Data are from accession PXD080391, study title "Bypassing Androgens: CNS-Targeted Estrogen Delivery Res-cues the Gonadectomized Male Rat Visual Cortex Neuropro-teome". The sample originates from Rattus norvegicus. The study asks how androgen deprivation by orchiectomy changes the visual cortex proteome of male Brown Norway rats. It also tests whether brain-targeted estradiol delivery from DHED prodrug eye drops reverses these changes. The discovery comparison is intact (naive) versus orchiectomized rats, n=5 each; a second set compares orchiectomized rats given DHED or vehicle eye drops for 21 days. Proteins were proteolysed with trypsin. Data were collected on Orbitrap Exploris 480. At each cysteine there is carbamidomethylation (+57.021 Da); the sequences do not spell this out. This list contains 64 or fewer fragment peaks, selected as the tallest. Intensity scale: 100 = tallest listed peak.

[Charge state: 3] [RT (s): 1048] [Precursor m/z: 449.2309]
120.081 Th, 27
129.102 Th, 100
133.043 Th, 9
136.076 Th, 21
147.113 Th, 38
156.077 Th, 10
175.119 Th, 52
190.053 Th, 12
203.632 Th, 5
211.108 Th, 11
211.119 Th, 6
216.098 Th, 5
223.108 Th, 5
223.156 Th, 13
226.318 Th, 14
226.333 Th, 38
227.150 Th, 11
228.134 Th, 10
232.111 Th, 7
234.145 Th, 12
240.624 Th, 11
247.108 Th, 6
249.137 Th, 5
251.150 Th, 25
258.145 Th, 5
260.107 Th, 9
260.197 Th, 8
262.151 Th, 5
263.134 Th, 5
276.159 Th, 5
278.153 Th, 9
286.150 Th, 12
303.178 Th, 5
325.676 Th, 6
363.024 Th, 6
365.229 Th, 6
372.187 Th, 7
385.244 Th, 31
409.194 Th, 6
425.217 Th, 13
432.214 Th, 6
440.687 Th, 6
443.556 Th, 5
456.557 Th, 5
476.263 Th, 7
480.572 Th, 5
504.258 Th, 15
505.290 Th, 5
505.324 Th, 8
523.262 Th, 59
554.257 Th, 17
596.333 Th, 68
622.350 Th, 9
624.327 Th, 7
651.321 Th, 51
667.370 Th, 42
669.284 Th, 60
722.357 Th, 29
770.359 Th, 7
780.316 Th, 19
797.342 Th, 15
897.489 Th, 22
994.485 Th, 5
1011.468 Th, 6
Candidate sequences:
* HKVCVAQGYQR (prob. 98%)
Chemical formula: C57H92N20O16S
Calculated monoisotopic mass: 1344.6721 Da
Precursor error: -0.9 ppm
Intensity explained: 32%
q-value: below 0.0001
Protein: SPARC/osteonectin, cwcv and kazal like domains proteoglycan 2 (Spock2, A0ABK0M3A9)
Stretches of unproven order: H1-V3, G8-Y9
What each peak is: a5 596.333; y4 523.262; y1 175.119; y5 651.321; y6 722.357; immonium Y 136.076; y2-NH3 286.150; immonium C(cam) 133.043; b5 624.327; b3 365.229; b8-NH3²⁺ 432.214; b4²⁺ 263.134; b2-NH3 249.137; y2 303.178; parent-NH3³⁺ 443.556